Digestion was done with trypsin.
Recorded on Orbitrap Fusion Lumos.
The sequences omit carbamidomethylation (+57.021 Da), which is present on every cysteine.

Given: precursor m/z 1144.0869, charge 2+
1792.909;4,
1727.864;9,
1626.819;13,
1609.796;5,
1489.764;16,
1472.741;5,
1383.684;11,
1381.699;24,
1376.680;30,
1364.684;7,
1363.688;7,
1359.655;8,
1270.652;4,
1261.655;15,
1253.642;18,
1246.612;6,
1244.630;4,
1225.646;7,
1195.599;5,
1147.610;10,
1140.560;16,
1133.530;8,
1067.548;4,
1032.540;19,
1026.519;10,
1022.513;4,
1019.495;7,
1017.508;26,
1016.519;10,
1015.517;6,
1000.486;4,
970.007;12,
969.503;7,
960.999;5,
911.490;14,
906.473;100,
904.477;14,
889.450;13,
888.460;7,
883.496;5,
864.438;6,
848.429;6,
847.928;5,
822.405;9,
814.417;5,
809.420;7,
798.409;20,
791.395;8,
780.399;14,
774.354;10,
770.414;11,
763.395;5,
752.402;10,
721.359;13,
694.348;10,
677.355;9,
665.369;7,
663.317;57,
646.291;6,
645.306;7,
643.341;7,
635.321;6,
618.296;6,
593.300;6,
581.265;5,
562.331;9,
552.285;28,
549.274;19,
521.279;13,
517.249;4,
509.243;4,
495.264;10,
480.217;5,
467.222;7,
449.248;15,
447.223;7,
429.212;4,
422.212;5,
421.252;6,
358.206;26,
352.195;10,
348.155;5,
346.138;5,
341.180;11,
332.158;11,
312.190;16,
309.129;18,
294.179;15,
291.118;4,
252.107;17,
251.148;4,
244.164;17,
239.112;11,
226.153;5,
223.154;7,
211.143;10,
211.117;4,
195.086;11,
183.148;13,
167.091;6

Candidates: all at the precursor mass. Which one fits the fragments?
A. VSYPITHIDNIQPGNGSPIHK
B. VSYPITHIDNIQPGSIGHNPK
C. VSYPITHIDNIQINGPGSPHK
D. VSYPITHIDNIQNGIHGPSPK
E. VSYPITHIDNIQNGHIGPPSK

The answer is B, VSYPITHIDNIQPGSIGHNPK. Matched b and y ions per candidate: 18 for A, 25 for B, 16 for C, 18 for D and 16 for E.

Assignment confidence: 0.99
Explained peaks: 167.091 internal GH-CO, 183.148 internal PI-CO, 195.086 internal GH, 211.117 internal TH-CO, 211.143 internal PI, 223.154 internal HI-CO, 226.153 y2-H2O, 239.112 internal TH, 244.164 y2, 251.148 internal HI, 252.107 internal HN, 294.179 internal PIT-H2O, 309.129 internal GHN, 312.190 internal PIT, 332.158 b3-H2O, 341.180 y3-NH3, 348.155 internal SYP, 352.195 internal ITH, 358.206 y3, 422.212 internal IGHN, 429.212 b4-H2O, 447.223 b4, 449.248 internal PITH, 467.222 internal THID, 480.217 internal HIDN, 495.264 y4, 549.274 internal PGSIGH, 552.285 y5, 562.331 internal PITHI, 643.341 b6-H2O, 665.369 y6, 677.355 internal PITHID, 752.402 y7, 770.414 a7, 780.399 b7-H2O, 798.409 b7, 809.420 y8, 864.438 y16^2, 883.496 a8, 888.460 y9-H2O, 889.450 y9-NH3, 906.473 y9, 911.490 b8, 960.999 y18-NH3^2, 969.503 y18^2, 970.007 y18^2 isotope, 1016.519 y10-H2O, 1017.508 y10-NH3, 1022.513 b19^2, 1026.519 b9, 1140.560 b10, 1147.610 y11, 1225.646 a11, 1244.630 y12-NH3, 1253.642 b11, 1261.655 y12, 1359.655 y13-NH3, 1363.688 b12-H2O, 1364.684 b12-NH3, 1376.680 y13, 1381.699 b12, 1472.741 y14-NH3, 1489.764 y14, 1609.796 y15-NH3, 1626.819 y15, 1727.864 y16, 1792.909 b17